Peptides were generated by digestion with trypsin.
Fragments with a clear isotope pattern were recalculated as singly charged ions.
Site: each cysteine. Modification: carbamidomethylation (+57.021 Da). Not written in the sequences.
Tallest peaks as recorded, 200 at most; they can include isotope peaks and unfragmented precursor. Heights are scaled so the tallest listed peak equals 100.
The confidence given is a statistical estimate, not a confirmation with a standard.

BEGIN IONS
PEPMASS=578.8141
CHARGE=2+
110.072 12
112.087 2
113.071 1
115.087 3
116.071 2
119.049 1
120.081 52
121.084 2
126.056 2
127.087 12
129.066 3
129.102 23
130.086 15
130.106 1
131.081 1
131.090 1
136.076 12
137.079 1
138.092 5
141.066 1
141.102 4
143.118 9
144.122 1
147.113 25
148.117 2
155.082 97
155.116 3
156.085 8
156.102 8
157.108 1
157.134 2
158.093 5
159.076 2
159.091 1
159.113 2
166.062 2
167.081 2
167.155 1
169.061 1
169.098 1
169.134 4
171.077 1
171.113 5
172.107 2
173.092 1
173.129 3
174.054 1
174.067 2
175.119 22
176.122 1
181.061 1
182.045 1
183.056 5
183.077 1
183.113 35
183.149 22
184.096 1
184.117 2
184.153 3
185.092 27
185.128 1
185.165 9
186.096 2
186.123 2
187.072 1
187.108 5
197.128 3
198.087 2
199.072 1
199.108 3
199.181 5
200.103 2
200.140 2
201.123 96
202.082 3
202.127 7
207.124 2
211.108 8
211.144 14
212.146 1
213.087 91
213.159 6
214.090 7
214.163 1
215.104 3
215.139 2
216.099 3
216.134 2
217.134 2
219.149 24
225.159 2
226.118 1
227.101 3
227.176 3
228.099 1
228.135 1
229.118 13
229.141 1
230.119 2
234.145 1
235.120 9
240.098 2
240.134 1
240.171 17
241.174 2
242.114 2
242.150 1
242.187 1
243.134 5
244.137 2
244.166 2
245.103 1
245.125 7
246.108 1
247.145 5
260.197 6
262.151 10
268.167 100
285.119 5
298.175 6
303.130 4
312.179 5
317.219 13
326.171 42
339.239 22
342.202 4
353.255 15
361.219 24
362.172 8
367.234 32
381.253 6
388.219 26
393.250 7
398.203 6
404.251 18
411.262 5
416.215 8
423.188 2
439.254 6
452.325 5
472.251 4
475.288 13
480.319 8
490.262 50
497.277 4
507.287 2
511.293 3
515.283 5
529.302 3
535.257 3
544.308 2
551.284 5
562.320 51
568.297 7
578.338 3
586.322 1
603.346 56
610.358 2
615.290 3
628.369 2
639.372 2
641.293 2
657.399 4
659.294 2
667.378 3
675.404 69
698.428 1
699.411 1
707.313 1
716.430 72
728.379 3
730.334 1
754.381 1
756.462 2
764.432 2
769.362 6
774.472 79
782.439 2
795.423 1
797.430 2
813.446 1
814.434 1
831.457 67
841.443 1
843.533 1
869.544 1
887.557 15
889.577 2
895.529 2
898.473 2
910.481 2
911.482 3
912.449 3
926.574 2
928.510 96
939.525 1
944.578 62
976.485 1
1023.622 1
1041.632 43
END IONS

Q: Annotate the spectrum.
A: 201.123 (a2), 928.510 (y8), 716.430 (y6), 831.457 (y7), 603.346 (y5), 490.262 (y4), 326.171 (b3), 361.219 (y3), 175.119 (y1), 229.118 (b2), 262.151 (y2), 211.108 (b2-H2O), 568.297 (int PDLLE), 245.125 (y2-NH3), 202.127 (a2 iso1), 298.175 (a3), 439.254 (int PDLL), 158.093 (y1-NH3), 342.202 (int DLL), 472.251 (y4-H2O), 911.482 (y8-NH3), 423.188 (b4-H2O), 112.087 (imm R-NH3), 586.322 (y5-NH3), 699.411 (y6-NH3), 176.122 (y1 iso1), 813.446 (y7-H2O), 157.108 (y1-H2O), 814.434 (y7-NH3)

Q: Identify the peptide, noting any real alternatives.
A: EVPDLLEVSR (very strong, 99%)